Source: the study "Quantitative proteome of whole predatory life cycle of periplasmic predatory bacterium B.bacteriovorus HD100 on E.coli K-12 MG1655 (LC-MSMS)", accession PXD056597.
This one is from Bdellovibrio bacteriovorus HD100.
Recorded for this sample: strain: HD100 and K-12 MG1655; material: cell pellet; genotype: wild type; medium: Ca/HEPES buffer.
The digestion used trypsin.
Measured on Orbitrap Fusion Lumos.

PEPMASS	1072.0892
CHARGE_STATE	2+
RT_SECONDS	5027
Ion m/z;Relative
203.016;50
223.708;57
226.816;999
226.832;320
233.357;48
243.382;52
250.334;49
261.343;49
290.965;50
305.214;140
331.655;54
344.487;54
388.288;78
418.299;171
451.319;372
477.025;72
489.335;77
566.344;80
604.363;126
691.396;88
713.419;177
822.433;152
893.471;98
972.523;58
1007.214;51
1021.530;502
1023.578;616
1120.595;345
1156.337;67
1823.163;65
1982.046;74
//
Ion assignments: tag ion (305.214) | b1 (418.299) | y1 (451.319) | b2 (489.335) | y2 (566.344) | b3 (604.363) | b4 (691.396) | y3 (713.419) | b5 (822.433) | b6 (893.471) | b7 (1021.530) | y6 (1023.578) | b8 (1120.595)
First choice: (+304.21)-LADSMAQVPNVFDK(+304.21) [very strong]
Chemical formula: C83[13C]14H157N19[15N]4O28S
Precursor error: -0.1 ppm
Explained intensity: 57%
Bonds covered: 11 of 13
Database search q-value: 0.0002
Measured neutral mass: 2142.164 Da
Order not shown by the fragments: P9-V11